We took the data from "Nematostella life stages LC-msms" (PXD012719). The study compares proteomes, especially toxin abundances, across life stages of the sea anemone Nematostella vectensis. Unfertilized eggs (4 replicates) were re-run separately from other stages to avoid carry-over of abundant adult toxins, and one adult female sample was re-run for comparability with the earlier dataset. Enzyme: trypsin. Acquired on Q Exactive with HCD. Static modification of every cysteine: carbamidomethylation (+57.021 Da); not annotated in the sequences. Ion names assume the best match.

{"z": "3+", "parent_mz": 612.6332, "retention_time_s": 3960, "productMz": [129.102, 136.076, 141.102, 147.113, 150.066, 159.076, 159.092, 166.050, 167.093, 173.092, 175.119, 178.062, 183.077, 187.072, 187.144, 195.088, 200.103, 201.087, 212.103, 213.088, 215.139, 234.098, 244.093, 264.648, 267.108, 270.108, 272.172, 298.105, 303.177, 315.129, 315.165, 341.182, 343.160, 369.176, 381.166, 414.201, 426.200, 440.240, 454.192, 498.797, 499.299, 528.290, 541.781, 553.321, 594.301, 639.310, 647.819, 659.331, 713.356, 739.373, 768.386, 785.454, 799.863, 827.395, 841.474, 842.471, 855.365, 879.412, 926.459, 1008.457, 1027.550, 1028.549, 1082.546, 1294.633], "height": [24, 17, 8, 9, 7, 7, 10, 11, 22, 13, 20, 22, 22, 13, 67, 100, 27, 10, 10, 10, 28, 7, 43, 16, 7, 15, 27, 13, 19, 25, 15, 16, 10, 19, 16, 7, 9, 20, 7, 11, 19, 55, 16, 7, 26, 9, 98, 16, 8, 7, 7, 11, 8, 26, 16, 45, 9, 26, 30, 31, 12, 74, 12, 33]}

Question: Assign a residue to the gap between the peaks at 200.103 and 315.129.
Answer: The match is aspartate (D): gap 115.026, residue mass 115.027.

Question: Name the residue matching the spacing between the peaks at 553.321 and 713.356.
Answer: Spacing 160.035 -> cysteine (C) with carbamidomethylation, residue mass 160.031.

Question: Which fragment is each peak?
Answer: 175.119 -> y1+ +R, 303.177 -> y3+ +GA, 440.240 -> y4+ +H, 553.321 -> y5+ +I, 713.356 -> y6+ +C, 827.395 -> y7+ +N, 414.201 -> y7++, 926.459 -> y8+ +V, 1082.546 -> y10+ +GV, 541.781 -> y10++, 1294.633 -> y12+ +PD, 647.819 -> y12++, 200.103 -> b2+ +AQ, 315.129 -> b3+ +D, 639.310 -> b7+, 183.077 -> b2-NH3+, 298.105 -> b3-NH3+, 244.093 -> int DAG, 270.108 -> int PDG, 343.160 -> int DAGV, 369.176 -> int GVPD

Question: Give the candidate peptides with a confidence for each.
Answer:
* AQDAGVPDGVVNCIHGAR (secure, 99%)